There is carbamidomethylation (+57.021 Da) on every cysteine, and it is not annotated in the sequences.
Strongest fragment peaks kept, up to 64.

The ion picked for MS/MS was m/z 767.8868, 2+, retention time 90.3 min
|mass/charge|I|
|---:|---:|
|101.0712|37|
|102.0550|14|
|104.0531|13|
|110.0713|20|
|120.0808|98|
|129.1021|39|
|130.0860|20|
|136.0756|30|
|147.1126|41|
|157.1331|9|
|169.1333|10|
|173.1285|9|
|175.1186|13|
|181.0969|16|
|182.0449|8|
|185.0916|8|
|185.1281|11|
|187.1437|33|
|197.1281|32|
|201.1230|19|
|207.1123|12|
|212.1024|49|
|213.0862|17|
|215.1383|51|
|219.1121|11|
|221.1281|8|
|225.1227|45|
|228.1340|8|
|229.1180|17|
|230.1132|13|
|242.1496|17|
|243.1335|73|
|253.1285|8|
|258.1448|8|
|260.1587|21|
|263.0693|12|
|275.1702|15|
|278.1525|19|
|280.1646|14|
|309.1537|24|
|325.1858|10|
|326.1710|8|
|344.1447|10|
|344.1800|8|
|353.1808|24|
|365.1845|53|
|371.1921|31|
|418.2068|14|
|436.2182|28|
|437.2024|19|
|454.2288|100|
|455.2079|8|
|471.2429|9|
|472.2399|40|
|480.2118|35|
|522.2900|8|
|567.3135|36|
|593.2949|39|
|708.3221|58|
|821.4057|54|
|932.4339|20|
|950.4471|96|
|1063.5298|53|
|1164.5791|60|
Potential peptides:
#1 [Formyl]-TLQTLEIDLDSMK	0.85
Molecular formula: C65H111N15O25S; Calculated monoisotopic mass: 1533.7596 Da; Intensity explained: 69%; Backbone bonds with an ion: 11 of 12; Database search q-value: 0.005; From protein: Keratin, type I cytoskeletal 18 (Krt18, P05784); Taxon: Mus musculus; Precursor neutral mass: 1533.759 Da
Peak assignments: 147.11 y1+, 278.15 y2+, 365.18 y3+, 480.21 y4+, 593.29 y5+, 708.32 y6+, 821.41 y7+, 950.45 y8+, 1063.53 y9+, 1164.58 y10+, 243.13 b2+, 371.19 b3+, 472.24 b4+, 129.10 y1-H2O+, 130.09 y1-NH3+, 932.43 y8-H2O+, 225.12 b2-H2O+, 353.18 b3-H2O+, 454.23 b4-H2O+, 455.21 b4-NH3+, 567.31 b5-H2O+, 102.06 a1+, 215.14 a2+, 201.12 internal ID-CO, 212.10 internal QT-H2O, 229.12 internal ID, 230.11 internal QT, 242.15 internal LQ, 326.17 internal TLE-H2O, 344.14 internal DLD, 344.18 internal TLE, 471.24 internal LEID, 101.07 immonium Q, 104.05 immonium M

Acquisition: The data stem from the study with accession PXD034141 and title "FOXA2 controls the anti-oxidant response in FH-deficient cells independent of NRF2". Derived from Mus musculus. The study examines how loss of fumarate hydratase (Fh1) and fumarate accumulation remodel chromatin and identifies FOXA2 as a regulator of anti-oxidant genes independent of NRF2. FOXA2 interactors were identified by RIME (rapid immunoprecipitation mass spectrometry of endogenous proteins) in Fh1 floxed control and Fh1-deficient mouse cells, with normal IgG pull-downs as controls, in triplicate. Conditions of this sample: strain: Fh1-/- clone 1 cell line; material: cells; genotype: Fh1 knockout; time: 48 hours culture; extract: RIME immunoprecipitation, on-bead tryptic digest. Proteins were digested with trypsin. Tandem mass spectra were obtained on Q Exactive HF by means of HCD fragmentation.